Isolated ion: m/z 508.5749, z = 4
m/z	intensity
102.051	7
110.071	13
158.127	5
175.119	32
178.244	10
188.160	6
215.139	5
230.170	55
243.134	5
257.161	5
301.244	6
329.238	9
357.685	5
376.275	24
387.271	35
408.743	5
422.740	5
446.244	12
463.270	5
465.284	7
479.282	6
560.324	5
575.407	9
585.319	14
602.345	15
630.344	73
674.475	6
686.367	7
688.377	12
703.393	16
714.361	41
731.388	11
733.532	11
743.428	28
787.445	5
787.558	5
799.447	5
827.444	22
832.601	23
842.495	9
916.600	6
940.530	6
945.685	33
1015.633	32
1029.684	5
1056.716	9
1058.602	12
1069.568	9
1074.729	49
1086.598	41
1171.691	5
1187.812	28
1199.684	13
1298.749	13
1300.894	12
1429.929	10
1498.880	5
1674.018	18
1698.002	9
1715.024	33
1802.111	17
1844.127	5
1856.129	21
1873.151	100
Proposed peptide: [TMT6plex]-SERELLEIVK[TMT6plex]K[TMT6plex] - 99%
Modifications: a TMT 6/10/11-plex tag on the N-terminus, a TMT 6/10/11-plex tag on K10 and a TMT 6/10/11-plex tag on K11; Molecular formula: C83[13C]12H166N19[15N]3O25; Monoisotopic mass: 2030.2708 Da; Share of listed intensity explained: 47%; Cleavages seen: 9 of 10; Protein match: S-adenosylmethionine synthase isoform type-2 (MAT2A, P31153); Position in protein: 341-351; Organism: Homo sapiens; Order not shown by the fragments: S1-E2
Peak identities:
ion	m/z
tag ion	230.170
b4-NH3++	357.685
y1	376.275
b5++	422.740
b2	446.244
b6++	479.282
b3-NH3	585.319
b3	602.345
a4	703.393
b4-NH3	714.361
b4	731.388
y2	733.532
b5-NH3	827.444
y3	832.601
b6-NH3	940.530
y4	945.685
y5-H2O	1056.716
a7	1058.602
b7-NH3	1069.568
y5	1074.729
b7	1086.598
a8	1171.691
y6	1187.812
b8	1199.684
b9	1298.749
y7	1300.894
y8	1429.929

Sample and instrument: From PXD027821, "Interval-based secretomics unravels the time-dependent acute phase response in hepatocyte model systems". Sample source (organism): Homo sapiens. Experimental condition: material: secretome (cell culture supernatant). Digestion of the proteins employed trypsin. Spectra from Q Exactive.